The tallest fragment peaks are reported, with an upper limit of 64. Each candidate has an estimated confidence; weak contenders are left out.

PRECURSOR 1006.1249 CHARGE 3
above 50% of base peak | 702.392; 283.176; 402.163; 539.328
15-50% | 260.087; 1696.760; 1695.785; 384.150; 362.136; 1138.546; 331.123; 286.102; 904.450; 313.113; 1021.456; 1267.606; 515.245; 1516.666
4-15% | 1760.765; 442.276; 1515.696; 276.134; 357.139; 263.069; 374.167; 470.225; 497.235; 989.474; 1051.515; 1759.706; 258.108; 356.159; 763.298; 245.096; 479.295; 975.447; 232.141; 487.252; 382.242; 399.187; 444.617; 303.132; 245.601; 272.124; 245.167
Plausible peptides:
1. SGDAAIVDM(+15.99)VPGKPM(+15.99)C(+45.99)VESFSDYPPLGR 90%
Modifications: oxidation on M9, oxidation on M15 and methylthio (MMTS) blocking on C16; Error: +1.4 ppm; Order taken from the database: S1-D3, V7-V10, P11-V17, S21-D22, P25-L26, G27-R28
Explained peaks:
mz,ion
232.141,y2
245.096,int(PM(+15.99))
258.108,int(DAA)
260.087,b3
263.069,int(DM(+15.99))
283.176,int(PGK)
303.132,a4
313.113,b4-H2O
331.123,b4
362.136,int(VDM(+15.99))
374.167,a5
382.242,int(VPGK)
384.150,b5-H2O
402.163,b5
442.276,y4
487.252,a6
497.235,b6-H2O
515.245,b6
539.328,y5
702.392,y6
904.450,y8
975.447,b10
1021.456,y18++
1051.515,y9
1138.546,y10
1267.606,y11

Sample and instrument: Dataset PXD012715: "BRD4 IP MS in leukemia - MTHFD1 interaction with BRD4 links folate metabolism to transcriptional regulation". The sample was prepared from Homo sapiens. Sample details: strain: MV4-11; material: nuclear extract of leukemia cells; treatment: anti-BRD4 pull-down; extract: BRD4 immunopurification, on-bead digest. Proteins were cut into peptides with trypsin. Precursors were fragmented using HCD; instrument: Q Exactive.